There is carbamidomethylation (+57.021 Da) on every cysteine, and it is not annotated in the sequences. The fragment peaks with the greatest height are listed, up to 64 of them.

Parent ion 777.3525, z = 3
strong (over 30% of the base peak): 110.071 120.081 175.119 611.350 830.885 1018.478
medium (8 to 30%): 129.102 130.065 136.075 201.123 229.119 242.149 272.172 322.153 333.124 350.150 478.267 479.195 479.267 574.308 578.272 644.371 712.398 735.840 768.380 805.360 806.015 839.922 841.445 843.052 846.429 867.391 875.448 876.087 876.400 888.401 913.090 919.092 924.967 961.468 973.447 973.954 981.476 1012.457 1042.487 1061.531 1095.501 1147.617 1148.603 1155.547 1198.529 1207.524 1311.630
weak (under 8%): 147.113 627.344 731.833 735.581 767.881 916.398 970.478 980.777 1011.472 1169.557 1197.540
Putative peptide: QCHYLVDLDTDEETPLEPR (prob. 90%)
Theoretical neutral mass: 2329.0532 Da
Precursor mass error: -7.5 ppm
Intensity explained: 20%
Cleavages seen: 7 of 18
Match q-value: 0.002
Order taken from the database: Q1-D7, L8-D11, P15-E17
Annotated peaks: imm. H (110.071), imm. Y (136.075), y1 (175.119), y2 (272.172), y5 (611.350), y6 (712.398), y7 (841.445), a7 (888.401), b7 (916.398), y8 (970.478), b8-H2O (1011.472), b8-NH3 (1012.457)

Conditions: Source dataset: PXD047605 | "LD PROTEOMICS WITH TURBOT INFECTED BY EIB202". Origin (species): Scophthalmus maximus. Sample conditions: material: liver lipid droplets; time: 48 hours post-injection; treatment: PBS injection (control). Protease used: trypsin. Acquisition details: instrument Q Exactive HF, fragmentation HCD.